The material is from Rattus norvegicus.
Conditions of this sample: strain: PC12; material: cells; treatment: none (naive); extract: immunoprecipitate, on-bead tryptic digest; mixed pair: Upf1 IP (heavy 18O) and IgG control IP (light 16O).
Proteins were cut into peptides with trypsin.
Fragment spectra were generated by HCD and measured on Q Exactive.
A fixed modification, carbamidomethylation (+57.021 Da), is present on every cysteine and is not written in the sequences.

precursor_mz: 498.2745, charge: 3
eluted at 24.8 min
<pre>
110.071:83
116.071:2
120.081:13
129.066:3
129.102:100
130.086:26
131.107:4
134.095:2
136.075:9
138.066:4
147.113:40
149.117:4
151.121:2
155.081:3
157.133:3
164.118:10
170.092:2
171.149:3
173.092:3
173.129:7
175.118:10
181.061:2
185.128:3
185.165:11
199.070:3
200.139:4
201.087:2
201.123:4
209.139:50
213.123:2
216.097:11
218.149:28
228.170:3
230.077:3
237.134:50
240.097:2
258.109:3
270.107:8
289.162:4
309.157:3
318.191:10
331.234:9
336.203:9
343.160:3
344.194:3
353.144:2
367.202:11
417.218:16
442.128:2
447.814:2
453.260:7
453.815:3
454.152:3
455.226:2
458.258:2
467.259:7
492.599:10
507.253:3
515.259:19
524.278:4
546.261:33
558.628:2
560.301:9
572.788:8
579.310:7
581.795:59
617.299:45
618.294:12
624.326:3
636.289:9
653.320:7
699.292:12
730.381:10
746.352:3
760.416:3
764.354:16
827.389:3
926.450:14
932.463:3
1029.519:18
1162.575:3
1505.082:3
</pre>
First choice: HVVKPGDTVNDIAK
Probability correct: 99%
Close rivals: -
Mods: none
Chemical formula: C65H109N19O21
Monoisotopic mass: 1491.8045 Da
Mass error: -1.9 ppm
Explained intensity: 64%
Bonds covered: 10 of 13
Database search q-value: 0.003
Species: Staphylococcus aureus
Precursor neutral mass: 1491.802 Da
Order not shown by the fragments: H1-V2, G6-D7, T8-V9
Peak labels: imm. H (110.071) | y1-H2O (129.102) | y1-NH3 (130.086) | y1 (147.113) | int. PG (155.081) | int. IA-CO (157.133) | int. IA (185.128) | y2-H2O (200.139) | y2-NH3 (201.123) | a2 (209.139) | y2 (218.149) | int. VK (228.170) | int. ND (230.077) | b2 (237.134) | int. PGD (270.107) | b3-H2O (318.191) | y3 (331.234) | b3 (336.203) | int. NDI (343.160) | b7^2+ (367.202) | b9-H2O^2+ (458.258) | b9^2+ (467.259) | precursor-NH3^3+ (492.599) | y10^2+ (515.259) | b10^2+ (524.278) | y5 (560.301) | b11-H2O^2+ (572.788) | y11^2+ (579.310) | b11^2+ (581.795) | y7 (760.416) | y9 (932.463) | y10 (1029.519) | b11 (1162.575)